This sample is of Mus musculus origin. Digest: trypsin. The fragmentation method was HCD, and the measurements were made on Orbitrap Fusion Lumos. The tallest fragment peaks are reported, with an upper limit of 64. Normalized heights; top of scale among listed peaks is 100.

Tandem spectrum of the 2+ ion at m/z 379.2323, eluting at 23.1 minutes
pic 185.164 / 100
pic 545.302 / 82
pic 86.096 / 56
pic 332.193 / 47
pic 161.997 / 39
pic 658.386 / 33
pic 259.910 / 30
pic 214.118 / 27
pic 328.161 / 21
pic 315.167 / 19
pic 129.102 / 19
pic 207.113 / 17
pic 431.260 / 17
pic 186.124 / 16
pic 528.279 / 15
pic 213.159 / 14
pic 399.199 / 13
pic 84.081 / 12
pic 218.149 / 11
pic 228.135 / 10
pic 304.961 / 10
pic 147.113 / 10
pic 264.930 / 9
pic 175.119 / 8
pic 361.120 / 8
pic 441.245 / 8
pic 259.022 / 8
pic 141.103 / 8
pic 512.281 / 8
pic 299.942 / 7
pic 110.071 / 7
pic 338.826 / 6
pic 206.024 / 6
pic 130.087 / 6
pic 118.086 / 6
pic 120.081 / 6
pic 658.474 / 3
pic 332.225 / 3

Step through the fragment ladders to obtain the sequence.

Since the precursor at m/z 379.2323 has charge 2+, its neutral mass is 756.450 Da.

Starting from water plus a proton (19.018), the y series reads from the C-terminus:
y1 147.113: +128.095 = K
y2 218.149: +71.036 = A
y3 332.193: +114.044 = N
y4 431.260: +99.067 = V
y5 545.302: +114.042 = N
y6 658.386: +113.084 = L/I
From the final y ion to the full peptide (MH+): 99.07 = V

The match is the peptide VINVNAK. Its calculated mass is 756.449 Da. Note that the steps do not separate L from I.

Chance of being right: 0.99
Peak assignments: 147.113 y1, 218.149 y2, 332.193 y3, 431.260 y4, 545.302 y5, 658.386 y6, 213.159 b2, 129.102 y1-H2O, 130.087 y1-NH3, 315.167 y3-NH3, 528.279 y5-NH3, 185.164 a2, 186.124 int NV-CO, 214.118 int NV, 228.135 int IN, 328.161 int NVN, 399.199 int NVNA, 441.245 int INVN, 84.081 imm(K-NH3), 86.096 imm(L/I)